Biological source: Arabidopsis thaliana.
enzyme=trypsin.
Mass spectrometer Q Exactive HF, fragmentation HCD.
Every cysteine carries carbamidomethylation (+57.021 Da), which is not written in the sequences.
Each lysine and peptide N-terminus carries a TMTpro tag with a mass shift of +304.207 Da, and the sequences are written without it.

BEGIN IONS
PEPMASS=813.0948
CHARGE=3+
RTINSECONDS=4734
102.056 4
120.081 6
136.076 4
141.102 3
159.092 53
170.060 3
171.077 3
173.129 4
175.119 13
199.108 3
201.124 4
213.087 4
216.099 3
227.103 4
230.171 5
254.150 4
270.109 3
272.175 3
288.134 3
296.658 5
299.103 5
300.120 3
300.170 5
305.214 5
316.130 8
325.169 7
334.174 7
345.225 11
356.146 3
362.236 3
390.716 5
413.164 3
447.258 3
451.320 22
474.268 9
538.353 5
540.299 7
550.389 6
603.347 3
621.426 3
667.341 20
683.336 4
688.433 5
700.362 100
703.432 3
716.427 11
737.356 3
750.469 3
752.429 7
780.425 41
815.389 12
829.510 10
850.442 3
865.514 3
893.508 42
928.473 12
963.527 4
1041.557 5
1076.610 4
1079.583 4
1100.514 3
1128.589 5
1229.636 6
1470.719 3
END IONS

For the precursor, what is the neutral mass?
The m/z less the proton mass (1.00728), all multiplied by 3, is 2436.263 Da.

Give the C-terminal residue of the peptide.
R (arginine).

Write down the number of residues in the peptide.
Its length is 19 residues.

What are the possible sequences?
1. GM[Oxidation]TGLLWETSLLDPEEGIR, 99%

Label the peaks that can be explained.
175.119 [y1], 345.225 [y3], 474.268 [y4], 700.362 [y6], 815.389 [y7], 928.473 [y8], 1041.557 [y9], 1128.589 [y10], 1229.636 [y11], 362.236 [b1], 667.341 [b4], 780.425 [b5], 893.508 [b6], 1079.583 [b7], 683.336 [y6-NH3], 716.427 [b5-CH4SO], 829.510 [b6-CH4SO], 752.429 [a5], 865.514 [a6], 173.129 [internal SL-CO], 199.108 [internal PE-CO], 201.124 [internal SL], 213.087 [internal DP], 227.103 [internal PE], 272.175 [internal LW-CO], 288.134 [internal WE-CO], 300.170 [internal LW], 316.130 [internal WE], 356.146 [internal PEE], 413.164 [internal PEEG], 102.056 [immonium E], 159.092 [immonium W], 305.214 [cleaved tag]